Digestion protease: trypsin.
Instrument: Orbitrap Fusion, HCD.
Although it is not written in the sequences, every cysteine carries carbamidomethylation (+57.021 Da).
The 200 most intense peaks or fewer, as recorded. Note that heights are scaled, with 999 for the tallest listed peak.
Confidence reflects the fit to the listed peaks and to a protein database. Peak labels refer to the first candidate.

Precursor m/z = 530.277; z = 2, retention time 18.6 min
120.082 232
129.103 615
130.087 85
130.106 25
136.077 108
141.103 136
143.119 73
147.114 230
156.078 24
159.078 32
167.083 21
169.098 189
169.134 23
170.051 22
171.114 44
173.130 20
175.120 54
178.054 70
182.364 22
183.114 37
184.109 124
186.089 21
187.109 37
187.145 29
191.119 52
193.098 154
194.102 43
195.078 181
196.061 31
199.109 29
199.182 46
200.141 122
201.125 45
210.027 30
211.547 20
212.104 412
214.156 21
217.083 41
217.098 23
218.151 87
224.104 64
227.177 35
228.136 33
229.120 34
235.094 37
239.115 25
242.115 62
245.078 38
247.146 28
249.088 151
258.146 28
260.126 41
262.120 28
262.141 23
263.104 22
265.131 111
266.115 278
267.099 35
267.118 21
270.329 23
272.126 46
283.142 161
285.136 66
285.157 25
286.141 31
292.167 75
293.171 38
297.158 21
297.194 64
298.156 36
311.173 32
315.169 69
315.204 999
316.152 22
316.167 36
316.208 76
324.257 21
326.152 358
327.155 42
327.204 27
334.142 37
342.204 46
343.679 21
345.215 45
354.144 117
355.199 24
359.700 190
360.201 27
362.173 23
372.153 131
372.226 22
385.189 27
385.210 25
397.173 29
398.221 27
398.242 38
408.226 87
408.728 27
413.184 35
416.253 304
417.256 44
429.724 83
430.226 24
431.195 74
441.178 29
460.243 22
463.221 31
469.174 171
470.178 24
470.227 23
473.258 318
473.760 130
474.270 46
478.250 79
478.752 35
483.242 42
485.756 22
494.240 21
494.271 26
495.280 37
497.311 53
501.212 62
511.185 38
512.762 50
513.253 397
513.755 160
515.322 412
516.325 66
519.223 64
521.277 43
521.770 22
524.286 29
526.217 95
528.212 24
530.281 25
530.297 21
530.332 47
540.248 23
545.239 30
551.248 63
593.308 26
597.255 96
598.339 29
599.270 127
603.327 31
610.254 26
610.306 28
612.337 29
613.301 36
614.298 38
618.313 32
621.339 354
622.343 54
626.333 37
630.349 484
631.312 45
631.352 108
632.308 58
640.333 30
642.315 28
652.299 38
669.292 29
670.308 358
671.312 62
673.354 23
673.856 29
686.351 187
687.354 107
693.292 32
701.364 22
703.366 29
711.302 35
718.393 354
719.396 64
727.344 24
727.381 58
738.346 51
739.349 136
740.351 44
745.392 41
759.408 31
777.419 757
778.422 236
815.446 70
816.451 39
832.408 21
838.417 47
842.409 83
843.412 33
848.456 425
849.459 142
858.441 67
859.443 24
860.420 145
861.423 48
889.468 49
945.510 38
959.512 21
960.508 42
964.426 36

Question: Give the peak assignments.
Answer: 120.082 F immonium; 129.103 y1-H2O; 130.087 y1-NH3; 130.106 y1-H2O isotope; 141.103 internal-PA-CO; 147.114 y1; 169.098 internal-PA; 171.114 internal-TP-CO; 184.109 a2; 195.078 b2-NH3; 199.109 internal-TP; 200.141 y2-H2O; 201.125 y2-NH3; 212.104 b2; 218.151 y2; 263.104 internal-FD; 265.131 b3-H2O; 266.115 b3-NH3; 267.118 b3-NH3 isotope; 283.142 b3; 297.194 y3-H2O; 315.204 y3; 316.152 internal-DVT; 316.167 internal-PAF; 316.208 y3 isotope; 334.142 internal-AFD; 362.173 internal-FDV; 398.242 y4-H2O; 413.184 b4-NH3; 416.253 y4; 417.256 y4 isotope; 431.195 internal-PAFD; 463.221 internal-FDVT; 473.258 y9++; 473.760 y9++ isotope; 497.311 y5-H2O; 515.322 y5; 516.325 y5 isotope; 521.277 prec-H2O++; 521.770 prec-NH3++; 528.212 b5-NH3; 530.281 prec++; 545.239 b5; 612.337 y6-H2O; 630.349 y6; 631.312 internal-PAFDVT; 631.352 y6 isotope; 727.344 b7-H2O; 759.408 y7-H2O; 777.419 y7; 778.422 y7 isotope; 842.409 b8; 843.412 b8 isotope; 848.456 y8; 849.459 y8 isotope; 945.510 y9

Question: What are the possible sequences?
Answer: NPAFDVTPAK
Estimated probability: 0.99
Other contenders: none in contention

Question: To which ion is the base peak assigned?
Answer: You are looking at y3 at m/z 315.204, which corresponds to the last 3 residues (PAK), charge 1+.